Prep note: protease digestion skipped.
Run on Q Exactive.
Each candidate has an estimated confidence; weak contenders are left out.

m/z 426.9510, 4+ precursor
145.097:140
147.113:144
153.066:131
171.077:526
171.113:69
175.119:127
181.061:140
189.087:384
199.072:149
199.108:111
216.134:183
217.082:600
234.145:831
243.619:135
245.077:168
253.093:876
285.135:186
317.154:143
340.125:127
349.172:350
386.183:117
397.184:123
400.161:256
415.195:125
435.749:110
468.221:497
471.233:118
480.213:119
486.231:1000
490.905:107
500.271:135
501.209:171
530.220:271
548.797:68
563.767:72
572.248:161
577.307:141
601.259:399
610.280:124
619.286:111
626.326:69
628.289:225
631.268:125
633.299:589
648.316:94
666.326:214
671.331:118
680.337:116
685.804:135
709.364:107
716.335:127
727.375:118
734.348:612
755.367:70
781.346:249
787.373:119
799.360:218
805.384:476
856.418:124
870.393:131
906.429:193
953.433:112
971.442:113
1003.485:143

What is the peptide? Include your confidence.
1) TDEERAPTATFHDSK 99%

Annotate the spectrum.
147.113 [y1]; 171.113 [internal PT-CO]; 189.087 [a2]; 199.072 [b2-H2O]; 199.108 [internal PT]; 216.134 [y2-H2O]; 217.082 [b2]; 234.145 [y2]; 243.619 [y4(2+)]; 245.077 [internal DE]; 253.093 [internal HD]; 285.135 [internal FH]; 317.154 [y5(2+)]; 340.125 [internal HDS]; 349.172 [y3]; 386.183 [internal TFH]; 397.184 [internal EER-H2O]; 400.161 [internal FHD]; 415.195 [internal EER]; 468.221 [y4-H2O]; 486.231 [y4]; 501.209 [internal TFHD]; 530.220 [internal DEER]; 610.280 [b11(2+)]; 631.268 [b5]; 633.299 [y5]; 671.331 [y12-H2O(2+)]; 680.337 [y12(2+)]; 716.335 [y6-H2O]; 734.348 [y6]; 781.346 [b7-H2O]; 787.373 [y7-H2O]; 799.360 [b7]; 805.384 [y7]; 906.429 [y8]; 953.433 [b9-H2O]; 971.442 [b9]; 1003.485 [y9]